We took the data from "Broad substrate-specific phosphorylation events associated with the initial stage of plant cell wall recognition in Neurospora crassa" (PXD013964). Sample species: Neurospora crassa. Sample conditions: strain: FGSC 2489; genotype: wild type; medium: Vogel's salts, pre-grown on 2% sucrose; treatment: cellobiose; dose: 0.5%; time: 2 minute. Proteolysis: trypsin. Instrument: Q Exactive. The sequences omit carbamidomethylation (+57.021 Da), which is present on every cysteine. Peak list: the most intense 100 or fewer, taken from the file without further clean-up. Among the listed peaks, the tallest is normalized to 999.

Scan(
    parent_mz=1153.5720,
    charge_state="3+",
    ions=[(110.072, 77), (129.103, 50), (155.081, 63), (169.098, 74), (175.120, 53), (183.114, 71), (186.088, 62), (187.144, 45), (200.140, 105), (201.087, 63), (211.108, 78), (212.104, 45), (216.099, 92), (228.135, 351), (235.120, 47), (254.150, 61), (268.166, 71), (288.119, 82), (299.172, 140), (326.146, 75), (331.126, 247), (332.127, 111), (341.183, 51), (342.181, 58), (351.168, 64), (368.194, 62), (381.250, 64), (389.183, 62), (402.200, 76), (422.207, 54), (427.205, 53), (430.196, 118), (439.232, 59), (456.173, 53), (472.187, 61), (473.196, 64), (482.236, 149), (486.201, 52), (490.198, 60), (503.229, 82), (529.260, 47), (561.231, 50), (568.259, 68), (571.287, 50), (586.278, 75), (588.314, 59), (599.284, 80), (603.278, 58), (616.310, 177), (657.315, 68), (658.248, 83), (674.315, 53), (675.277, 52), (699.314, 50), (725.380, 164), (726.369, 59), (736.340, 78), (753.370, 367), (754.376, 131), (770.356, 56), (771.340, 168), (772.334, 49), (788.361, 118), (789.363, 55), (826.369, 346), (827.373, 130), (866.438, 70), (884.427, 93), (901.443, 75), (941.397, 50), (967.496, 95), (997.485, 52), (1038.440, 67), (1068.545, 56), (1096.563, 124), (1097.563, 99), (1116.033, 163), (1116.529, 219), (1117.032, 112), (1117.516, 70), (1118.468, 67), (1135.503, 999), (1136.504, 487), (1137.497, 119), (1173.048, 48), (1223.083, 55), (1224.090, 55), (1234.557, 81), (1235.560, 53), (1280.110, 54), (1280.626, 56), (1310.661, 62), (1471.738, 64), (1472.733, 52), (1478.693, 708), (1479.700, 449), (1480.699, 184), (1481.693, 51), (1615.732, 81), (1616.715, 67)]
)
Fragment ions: 175.120: y1 +R | 482.236: y4 +GYS | 826.369: y7 +QSE | 941.397: y8 +D | 1038.440: y9 +P | 1135.503: y10 +P | 568.259: y10++ | 1234.557: y11 +V | 1478.693: y13 +PF | 1615.732: y14 +H | 1116.033: y20++ | 1223.083: y22++ +TL | 228.135: b2 +LN | 299.172: b3 +A | 586.278: b6 +SAE | 788.361: b8 +MA | 901.443: b9 +L | 1118.468: y10-NH3 | 211.108: b2-NH3 | 368.194: b4-H2O | 439.232: b5-H2O | 699.314: b7-H2O | 770.356: b8-H2O | 771.340: b8-NH3 | 884.427: b9-NH3 | 997.485: b10-NH3 | 200.140: a2 | 155.081: int PG | 186.088: int NA | 201.087: int AE | 216.099: int QS | 235.120: int HP | 268.166: int LPG | 288.119: int SAE | 331.126: int DQS | 332.127: int AEM | 389.183: int PGFS | 503.229: int PGFSN | 616.310: int PGFSNL | 110.072: imm. H | 789.363: b8 M+1 | 827.373: y7 M+1 | 1116.529: y20++ M+1 | 1117.032: y20++ M+2 | 1136.504: y10 M+1 | 1235.560: y11 M+1 | 1479.700: y13 M+1 | 1480.699: y13 M+2 | 1481.693: y13 M+3
Possible peptides:
1. LNASAEMALITLPGFSNLHPFVPPDQSEGYSR (99%)
Elemental formula: C155H236N40O48S | Calculated mass: 3457.6976 Da | Error: -1.0 ppm | Explained intensity: 66% | Cleavages seen: 16 of 31 | Protein: Glycine cleavage system P protein (NCU02475, Q7SG89) | Protein's organism: Neurospora crassa | Order taken from the database: L1-N2, S4-E6, M7-A8, T11-L12, P13-L18, P20-F21, Q26-E28, G29-S31